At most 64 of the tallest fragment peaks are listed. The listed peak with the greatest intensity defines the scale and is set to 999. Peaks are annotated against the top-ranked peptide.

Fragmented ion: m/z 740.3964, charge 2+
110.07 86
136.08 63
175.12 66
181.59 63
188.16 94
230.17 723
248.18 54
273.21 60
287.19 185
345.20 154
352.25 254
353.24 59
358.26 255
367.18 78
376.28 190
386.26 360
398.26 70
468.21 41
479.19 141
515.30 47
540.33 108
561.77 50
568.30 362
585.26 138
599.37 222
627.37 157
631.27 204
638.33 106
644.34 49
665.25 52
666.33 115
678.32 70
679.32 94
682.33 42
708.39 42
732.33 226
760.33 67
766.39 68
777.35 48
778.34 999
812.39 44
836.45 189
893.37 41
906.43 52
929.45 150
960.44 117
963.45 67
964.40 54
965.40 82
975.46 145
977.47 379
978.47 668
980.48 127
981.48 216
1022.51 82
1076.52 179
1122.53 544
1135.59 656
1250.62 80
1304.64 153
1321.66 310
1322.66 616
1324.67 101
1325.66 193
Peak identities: -
Best match: no confident match
Precursor neutral mass: 1478.778 Da

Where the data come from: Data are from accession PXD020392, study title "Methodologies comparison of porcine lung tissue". Source species: Sus scrofa domesticus. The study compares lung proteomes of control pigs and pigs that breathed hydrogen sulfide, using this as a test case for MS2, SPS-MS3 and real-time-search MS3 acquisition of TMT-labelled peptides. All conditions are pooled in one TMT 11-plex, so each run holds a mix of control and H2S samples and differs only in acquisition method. Enzyme: trypsin. Run on Orbitrap Fusion Lumos, fragmented with HCD.